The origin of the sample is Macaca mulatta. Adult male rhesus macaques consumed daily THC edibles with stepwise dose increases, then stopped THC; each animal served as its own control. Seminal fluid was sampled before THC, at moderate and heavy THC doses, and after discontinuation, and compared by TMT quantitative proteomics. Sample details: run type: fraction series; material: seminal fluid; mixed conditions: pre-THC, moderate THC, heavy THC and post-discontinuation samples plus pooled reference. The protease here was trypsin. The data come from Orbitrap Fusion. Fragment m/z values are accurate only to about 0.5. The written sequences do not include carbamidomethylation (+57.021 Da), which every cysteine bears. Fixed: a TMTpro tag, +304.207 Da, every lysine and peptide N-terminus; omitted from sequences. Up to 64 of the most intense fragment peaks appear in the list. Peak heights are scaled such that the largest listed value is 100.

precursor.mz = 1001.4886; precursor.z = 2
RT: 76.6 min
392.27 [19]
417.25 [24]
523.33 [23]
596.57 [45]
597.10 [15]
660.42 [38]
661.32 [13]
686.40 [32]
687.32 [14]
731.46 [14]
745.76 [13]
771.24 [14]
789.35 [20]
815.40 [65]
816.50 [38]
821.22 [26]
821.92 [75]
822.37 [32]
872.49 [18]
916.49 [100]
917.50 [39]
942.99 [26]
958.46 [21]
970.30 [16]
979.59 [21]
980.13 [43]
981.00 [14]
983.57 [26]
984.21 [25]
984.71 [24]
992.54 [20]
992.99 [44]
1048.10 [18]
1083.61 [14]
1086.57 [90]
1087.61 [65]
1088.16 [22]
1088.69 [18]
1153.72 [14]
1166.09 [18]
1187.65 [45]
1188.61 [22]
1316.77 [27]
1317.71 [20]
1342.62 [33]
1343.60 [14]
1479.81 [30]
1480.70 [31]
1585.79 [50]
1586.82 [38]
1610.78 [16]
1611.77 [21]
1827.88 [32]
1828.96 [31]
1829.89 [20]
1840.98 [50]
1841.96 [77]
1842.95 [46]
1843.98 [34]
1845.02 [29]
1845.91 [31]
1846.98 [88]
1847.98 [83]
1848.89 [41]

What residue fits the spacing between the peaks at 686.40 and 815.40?
Observed difference: 129.00. Matching residue: glutamate (E). Residue mass: 129.04.

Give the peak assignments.
  417.25 y3
  660.42 y5
  789.35 y6
  1086.57 y9
  1187.65 y10
  1316.77 y11
  1479.81 y12
  1610.78 y13
  392.27 b1
  523.33 b2
  686.40 b3
  815.40 b4
  916.49 b5
  1342.62 b9
  1585.79 b11
  1827.88 b13
  731.46 y12-H2O 2+
  992.54 precursor-H2O 2+
  661.32 y5 13C
  687.32 b3 13C
  816.50 b4 13C
  917.50 b5 13C
  1087.61 y9 13C
  1188.61 y10 13C
  1317.71 y11 13C
  1343.60 b9 13C
  1480.70 y12 13C
  1586.82 b11 13C
  1828.96 b13 13C

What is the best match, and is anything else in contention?
- SMYETPSLEQDLER - 99%

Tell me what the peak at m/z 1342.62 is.
Ion: b9. m/z: 1342.62. Corresponds to the first 9 residues (SMYETPSLE), charge 1+.

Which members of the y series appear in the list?
y3, y5, y6, y9, y10, y11, y12 and y13.

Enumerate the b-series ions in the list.
b1, b2, b3, b4, b5, b9, b11 and b13.